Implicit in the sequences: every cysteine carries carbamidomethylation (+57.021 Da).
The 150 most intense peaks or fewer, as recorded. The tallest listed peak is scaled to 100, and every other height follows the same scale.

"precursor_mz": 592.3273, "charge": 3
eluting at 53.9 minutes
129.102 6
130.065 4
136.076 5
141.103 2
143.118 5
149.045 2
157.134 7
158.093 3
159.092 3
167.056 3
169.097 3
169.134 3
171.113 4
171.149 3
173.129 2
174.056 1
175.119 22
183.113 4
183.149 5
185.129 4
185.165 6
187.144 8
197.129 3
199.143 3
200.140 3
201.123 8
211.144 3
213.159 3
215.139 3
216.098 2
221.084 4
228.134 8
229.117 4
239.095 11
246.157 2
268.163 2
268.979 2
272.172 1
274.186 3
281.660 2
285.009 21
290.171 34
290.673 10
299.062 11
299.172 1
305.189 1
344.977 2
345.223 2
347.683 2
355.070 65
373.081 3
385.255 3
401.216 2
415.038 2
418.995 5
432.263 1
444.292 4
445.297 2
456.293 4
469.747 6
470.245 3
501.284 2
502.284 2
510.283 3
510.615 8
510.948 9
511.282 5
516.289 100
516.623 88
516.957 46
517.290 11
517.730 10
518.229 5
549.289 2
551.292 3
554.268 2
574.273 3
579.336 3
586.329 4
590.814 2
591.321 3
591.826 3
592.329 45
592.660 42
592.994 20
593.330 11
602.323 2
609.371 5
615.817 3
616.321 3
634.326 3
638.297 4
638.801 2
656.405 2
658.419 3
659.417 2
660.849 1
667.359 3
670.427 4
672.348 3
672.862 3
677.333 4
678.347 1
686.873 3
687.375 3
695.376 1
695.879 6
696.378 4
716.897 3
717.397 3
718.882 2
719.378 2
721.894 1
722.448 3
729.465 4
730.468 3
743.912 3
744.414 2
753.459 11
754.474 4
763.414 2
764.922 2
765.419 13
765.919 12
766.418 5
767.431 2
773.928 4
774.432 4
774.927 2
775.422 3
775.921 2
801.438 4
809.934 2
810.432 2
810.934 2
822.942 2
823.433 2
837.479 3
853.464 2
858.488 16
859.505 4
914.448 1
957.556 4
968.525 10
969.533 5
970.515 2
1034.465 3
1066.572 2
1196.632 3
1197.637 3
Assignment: LDPLRLELMDFTRR
Est. probability: 90%
Also possible: n/a
Mods: none
Chemical formula: C78H131N23O22S
Monoisotopic mass: 1773.9560 Da
Mass error: +2.3 ppm
Intensity explained: 51%
Bonds covered: 6 of 13
Neutral mass: 1773.960 Da
Order taken from the database: L1-D2, P3-E7, L8-M9, T12-R13
Ion assignments: {"516.29": "y12+++", "516.62": "y12+++ M+1", "516.96": "y12+++ M+2", "592.33": "p+++", "592.66": "p+++ M+1", "290.17": "y4++", "175.12": "y1+", "592.99": "p+++ M+2", "765.42": "y12-NH3++", "765.92": "y12-NH3++ M+1", "593.33": "p+++ M+3", "517.29": "y12+++ M+3", "290.67": "y4++ M+1", "201.12": "a2+", "469.75": "y7++", "766.42": "y12-NH3++ M+2", "774.43": "y12++ M+1", "229.12": "b2+", "773.93": "y12++", "677.33": "y5-NH3+", "470.25": "y7++ M+1", "672.35": "b11++", "1196.63": "b10+", "158.09": "y1-NH3+", "579.34": "y4+", "837.48": "b7+", "1197.64": "b10+ M+1", "775.42": "y12++ M+3", "764.92": "y12-H2O++", "281.66": "y4-NH3++", "774.93": "y12++ M+2", "347.68": "y5++", "432.26": "y3+"}

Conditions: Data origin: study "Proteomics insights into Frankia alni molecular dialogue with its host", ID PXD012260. Origin (species): Frankia alni ACN14a. The protein sample was treated with trypsin for digestion. Recorded on Q Exactive.